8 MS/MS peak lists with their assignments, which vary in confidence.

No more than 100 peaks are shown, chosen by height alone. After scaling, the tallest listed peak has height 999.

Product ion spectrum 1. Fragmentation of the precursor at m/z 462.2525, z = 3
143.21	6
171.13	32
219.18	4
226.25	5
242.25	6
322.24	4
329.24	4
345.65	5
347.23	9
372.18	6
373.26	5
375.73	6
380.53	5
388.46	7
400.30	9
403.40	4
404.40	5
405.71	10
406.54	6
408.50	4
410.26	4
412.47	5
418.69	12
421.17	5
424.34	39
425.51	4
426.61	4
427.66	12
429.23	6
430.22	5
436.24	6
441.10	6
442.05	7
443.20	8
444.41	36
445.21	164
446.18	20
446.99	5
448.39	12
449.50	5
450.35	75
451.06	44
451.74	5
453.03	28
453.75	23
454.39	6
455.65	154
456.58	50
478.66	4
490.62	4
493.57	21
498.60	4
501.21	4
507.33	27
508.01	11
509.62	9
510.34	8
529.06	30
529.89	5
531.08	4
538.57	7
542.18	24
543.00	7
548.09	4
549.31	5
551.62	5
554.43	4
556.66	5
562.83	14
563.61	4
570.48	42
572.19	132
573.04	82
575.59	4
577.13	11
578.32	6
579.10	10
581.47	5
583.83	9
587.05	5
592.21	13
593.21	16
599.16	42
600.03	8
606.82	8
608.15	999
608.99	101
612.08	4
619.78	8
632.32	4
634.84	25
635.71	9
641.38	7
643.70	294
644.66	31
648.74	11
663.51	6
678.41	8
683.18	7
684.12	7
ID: VAASANLDSSKPPK
Assignment confidence: 90%
PTMs: none
Protein match: Outer envelope pore protein 24, chloroplastic (SELMODRAFT_231401, D8RFD4)
Location: 193-206
Peaks accounted for: 608.15: y12^2 | 643.70: y13^2 | 572.19: y11^2 | 171.13: b2 | 529.06: y10^2 | 493.57: y9^2

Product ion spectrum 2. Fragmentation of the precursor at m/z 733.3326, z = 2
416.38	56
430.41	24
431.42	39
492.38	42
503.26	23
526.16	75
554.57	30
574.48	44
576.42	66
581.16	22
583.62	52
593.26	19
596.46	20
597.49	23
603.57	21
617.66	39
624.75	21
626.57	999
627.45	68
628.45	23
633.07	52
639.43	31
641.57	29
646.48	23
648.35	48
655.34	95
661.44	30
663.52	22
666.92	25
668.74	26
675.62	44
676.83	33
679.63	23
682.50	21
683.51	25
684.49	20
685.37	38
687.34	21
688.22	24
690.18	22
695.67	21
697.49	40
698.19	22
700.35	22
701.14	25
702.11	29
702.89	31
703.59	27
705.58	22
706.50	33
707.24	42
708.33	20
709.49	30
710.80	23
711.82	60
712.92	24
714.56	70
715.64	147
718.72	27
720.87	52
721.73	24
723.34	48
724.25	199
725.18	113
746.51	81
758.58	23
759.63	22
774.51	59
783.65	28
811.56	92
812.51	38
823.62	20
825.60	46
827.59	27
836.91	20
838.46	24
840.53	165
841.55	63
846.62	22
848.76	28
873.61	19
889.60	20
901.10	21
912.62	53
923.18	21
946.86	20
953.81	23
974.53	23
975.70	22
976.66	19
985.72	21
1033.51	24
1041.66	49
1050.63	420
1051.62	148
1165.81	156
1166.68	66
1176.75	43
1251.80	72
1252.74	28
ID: SNVDPLGQYSDDR
Assignment confidence: 99%
PTMs: none
Peaks accounted for: 626.57: b6 | 1050.63: y9 | 724.25: precursor-H2O^2 | 840.53: y7 | 1165.81: y10 | 1051.62: y9 M+1 | 655.34: y5 | 811.56: b8 | 627.45: b6 M+1 | 1166.68: y10 M+1 | 841.55: y7 M+1 | 416.38: b4 | 1176.75: b11 | 492.38: y4 | 812.51: b8 M+1 | 683.51: b7 | 974.53: b9

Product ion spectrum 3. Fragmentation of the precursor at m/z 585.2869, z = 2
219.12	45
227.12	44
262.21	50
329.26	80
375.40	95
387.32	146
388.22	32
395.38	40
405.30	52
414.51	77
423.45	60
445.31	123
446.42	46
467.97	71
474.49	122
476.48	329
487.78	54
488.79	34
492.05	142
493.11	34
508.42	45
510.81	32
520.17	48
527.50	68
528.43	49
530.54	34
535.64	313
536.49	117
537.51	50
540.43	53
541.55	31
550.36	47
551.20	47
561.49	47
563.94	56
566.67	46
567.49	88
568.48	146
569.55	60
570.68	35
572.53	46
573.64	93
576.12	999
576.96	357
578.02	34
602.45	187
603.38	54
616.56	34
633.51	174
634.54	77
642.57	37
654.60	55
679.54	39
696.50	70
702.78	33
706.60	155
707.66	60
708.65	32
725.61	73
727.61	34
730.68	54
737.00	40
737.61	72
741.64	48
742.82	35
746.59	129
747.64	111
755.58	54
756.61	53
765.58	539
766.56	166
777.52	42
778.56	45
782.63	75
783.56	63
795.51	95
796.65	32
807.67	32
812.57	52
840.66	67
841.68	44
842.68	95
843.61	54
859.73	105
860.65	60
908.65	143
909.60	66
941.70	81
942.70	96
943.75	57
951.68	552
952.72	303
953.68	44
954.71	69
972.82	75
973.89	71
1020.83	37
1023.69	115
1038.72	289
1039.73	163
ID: MSWYQVLDK
Assignment confidence: 99%
PTMs: none
Protein match: 4Fe-4S ferredoxin-type domain-containing protein (SELMODRAFT_422906, D8SJY1)
Location: 51-59
Peaks accounted for: 576.12: precursor-H2O^2 | 951.68: y7 | 765.58: y6 | 476.48: y7^2 | 952.72: y7 M+1 | 1038.72: y8 | 602.45: y5 | 766.56: y6 M+1 | 1039.73: y8 M+1 | 568.48: b4 | 387.32: b3-H2O | 908.65: b7 | 474.49: y4 | 1023.69: b8 | 795.51: b6 | 375.40: y3 | 696.50: b5 | 909.60: b7 M+1 | 569.55: b4 M+1 | 603.38: y5 M+1 | 405.30: b3 | 550.36: b4-H2O | 778.56: b6-NH3 | 777.52: b6-H2O | 388.22: b3-H2O M+1 | 796.65: b6 M+1

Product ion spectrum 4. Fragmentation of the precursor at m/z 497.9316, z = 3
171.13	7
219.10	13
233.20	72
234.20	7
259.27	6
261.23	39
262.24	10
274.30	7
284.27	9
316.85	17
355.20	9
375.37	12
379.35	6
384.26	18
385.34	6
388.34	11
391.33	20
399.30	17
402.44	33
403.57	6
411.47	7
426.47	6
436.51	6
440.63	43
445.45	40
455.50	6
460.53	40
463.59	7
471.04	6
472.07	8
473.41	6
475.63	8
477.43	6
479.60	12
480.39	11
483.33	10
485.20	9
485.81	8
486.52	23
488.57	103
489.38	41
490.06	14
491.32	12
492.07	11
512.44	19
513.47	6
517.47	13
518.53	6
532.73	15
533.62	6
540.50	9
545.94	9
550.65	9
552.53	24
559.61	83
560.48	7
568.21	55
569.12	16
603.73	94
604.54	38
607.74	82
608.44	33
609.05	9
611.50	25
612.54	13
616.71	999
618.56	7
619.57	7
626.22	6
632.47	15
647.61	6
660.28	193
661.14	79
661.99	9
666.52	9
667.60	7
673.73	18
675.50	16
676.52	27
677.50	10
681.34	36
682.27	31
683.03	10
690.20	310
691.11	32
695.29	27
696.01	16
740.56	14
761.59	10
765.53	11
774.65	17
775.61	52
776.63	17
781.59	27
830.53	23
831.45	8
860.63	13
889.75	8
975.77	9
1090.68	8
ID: LFNLDKEDDVRK
Assignment confidence: 99%
PTMs: none
Protein match: 40S ribosomal protein S6 (SELMODRAFT_172795, D8RMS7)
Location: 146-157
Peaks accounted for: 616.71: y10^2 | 690.20: y11^2 | 488.57: b8^2 or b4 | 603.73: b5 | 559.61: y9^2 | 607.74: y10-H2O^2 | 233.20: a2 | 445.45: y7^2 | 261.23: b2 | 604.54: b5 M+1 | 402.44: y3 | 403.57: y3 M+1

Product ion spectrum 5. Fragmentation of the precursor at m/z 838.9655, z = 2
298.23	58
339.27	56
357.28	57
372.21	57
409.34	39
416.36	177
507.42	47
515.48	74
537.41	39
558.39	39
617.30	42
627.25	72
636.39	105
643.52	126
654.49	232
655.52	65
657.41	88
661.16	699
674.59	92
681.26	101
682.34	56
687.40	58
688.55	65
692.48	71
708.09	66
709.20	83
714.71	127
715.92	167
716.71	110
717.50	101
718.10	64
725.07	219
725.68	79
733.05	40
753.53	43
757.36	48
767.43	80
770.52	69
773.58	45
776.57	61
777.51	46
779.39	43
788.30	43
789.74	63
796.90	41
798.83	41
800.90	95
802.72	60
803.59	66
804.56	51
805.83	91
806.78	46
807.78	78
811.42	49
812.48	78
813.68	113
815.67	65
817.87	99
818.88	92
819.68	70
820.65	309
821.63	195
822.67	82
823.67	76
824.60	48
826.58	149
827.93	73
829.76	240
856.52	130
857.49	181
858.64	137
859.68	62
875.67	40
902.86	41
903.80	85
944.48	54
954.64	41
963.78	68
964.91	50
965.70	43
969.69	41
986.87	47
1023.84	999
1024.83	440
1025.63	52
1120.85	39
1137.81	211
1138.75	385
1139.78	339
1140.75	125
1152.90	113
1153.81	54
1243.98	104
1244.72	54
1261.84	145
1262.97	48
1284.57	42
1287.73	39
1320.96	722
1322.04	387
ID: EVQPAEPIVAQVPTAK
Assignment confidence: 50%
Alternatives: EVQPAEPLVAQVPTAK (50%)
Leucine and isoleucine cannot be told apart here.
Peaks accounted for under the best match: 1023.84: y10 | 1320.96: y13 | 661.16: y13^2 | 1024.83: y10 M+1 | 1322.04: y13 M+1 | 654.49: b6 | 725.07: y14^2 | 416.36: y4 | 1261.84: b12 | 714.71: y7 | 643.52: y6 | 813.68: y8 | 1152.90: y11 | 636.39: b6-H2O | 515.48: y5 | 963.78: b9 | 655.52: b6 M+1 | 357.28: b3 | 339.27: b3-H2O | 1153.81: y11 M+1 | 964.91: b9 M+1 | 1262.97: b12 M+1 | 507.42: b5-H2O

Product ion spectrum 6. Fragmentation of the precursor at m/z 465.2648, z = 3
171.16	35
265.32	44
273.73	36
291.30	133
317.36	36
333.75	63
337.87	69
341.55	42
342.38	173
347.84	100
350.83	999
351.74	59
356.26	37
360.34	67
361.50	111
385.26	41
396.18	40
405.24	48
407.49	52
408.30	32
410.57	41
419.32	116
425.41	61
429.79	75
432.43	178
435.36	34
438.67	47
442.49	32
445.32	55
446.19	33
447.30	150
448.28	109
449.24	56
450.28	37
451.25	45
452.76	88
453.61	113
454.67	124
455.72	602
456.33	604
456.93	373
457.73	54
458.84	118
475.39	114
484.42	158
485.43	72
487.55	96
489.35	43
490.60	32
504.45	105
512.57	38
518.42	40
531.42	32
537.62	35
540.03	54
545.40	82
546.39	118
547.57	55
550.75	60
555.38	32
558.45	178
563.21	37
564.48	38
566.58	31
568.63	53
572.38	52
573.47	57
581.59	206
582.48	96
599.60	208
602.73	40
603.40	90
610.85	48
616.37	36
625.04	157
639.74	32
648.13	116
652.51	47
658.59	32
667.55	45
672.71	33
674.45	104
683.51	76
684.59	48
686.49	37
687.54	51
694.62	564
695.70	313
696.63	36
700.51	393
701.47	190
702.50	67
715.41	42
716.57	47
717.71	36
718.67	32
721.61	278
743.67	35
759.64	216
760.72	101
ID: KIEIPLPNEQGR
Assignment confidence: 95%
PTMs: none
Protein match: AAA+ ATPase domain-containing protein (SELMODRAFT_157152, D8RG14)
Location: 303-314
Peaks accounted for: 350.83: y6^2 | 455.72: y8^2 | 694.62: b6 | 700.51: y6 | 695.70: b6 M+1 | 581.59: b5 | 701.47: y6 M+1 | 484.42: b4 | 291.30: b5^2 | 453.61: b8^2 | 347.84: b6^2 | 582.48: b5 M+1 | 603.40: y5 | 360.34: y3 | 489.35: y4

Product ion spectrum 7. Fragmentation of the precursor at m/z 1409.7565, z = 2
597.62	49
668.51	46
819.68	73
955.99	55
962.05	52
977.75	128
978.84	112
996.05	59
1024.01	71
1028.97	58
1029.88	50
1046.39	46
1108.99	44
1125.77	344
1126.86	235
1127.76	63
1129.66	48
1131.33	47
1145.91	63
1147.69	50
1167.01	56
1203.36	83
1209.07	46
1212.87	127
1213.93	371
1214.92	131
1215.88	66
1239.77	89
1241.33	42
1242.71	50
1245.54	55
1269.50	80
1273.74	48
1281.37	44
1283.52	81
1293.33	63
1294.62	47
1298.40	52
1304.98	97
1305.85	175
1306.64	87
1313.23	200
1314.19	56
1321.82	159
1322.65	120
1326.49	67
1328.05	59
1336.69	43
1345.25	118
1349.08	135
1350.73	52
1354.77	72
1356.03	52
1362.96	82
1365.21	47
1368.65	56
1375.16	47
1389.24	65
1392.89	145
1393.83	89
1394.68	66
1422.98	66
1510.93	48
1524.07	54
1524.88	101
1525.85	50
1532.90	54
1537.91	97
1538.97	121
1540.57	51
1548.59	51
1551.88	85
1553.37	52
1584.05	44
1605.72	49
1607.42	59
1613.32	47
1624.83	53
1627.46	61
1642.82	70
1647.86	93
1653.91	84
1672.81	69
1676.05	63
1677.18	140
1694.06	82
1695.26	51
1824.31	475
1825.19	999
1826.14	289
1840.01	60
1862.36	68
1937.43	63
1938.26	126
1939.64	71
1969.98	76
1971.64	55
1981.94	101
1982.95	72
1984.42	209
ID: IEQLILATLPDENGVSPPILTDDNLK
Assignment confidence: 90%
PTMs: none
Peaks accounted for: 1824.31: y17 | 1125.77: y10 | 1126.86: y10 M+1 | 1677.18: b16-NH3 | 977.75: b9-H2O | 1212.87: y11 | 1694.06: b16 | 1422.98: a13 | 1676.05: b16-H2O | 1695.26: b16 M+1 | 597.62: b5

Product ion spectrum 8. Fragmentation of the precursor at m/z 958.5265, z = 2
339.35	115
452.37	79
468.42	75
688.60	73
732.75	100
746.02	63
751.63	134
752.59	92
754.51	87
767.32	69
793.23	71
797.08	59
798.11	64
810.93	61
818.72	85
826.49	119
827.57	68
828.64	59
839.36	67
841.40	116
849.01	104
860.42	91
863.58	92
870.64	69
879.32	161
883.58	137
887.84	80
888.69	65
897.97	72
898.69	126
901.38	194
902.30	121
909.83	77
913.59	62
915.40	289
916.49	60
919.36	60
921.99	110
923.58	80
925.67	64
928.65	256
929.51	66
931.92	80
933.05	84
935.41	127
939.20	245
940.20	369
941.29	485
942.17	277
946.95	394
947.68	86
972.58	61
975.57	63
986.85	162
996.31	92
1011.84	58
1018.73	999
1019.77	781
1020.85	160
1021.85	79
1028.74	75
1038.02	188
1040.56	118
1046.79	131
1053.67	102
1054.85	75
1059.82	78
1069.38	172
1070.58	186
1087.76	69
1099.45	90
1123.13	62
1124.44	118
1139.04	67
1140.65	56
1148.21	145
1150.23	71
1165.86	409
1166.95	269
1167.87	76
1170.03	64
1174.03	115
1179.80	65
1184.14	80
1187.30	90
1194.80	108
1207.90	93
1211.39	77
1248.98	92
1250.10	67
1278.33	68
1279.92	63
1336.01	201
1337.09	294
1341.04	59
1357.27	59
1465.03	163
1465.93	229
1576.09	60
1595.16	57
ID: LPIQEGLFPSWAAIFAR
Assignment confidence: 99%
PTMs: none
Peaks accounted for: 1018.73: y9 | 1019.77: y9 M+1 | 1165.86: y10 | 1166.95: y10 M+1 | 1336.01: y12 | 1465.03: y13 | 751.63: b7 | 898.69: b8 | 1576.09: y14-NH3 | 797.08: y14^2

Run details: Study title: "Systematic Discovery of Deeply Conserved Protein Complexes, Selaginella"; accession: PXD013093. Sample from Selaginella moellendorffii. Digestion: trypsin. Run on Orbitrap Fusion Lumos. Fragment masses are of low resolution, good to about 0.5 m/z.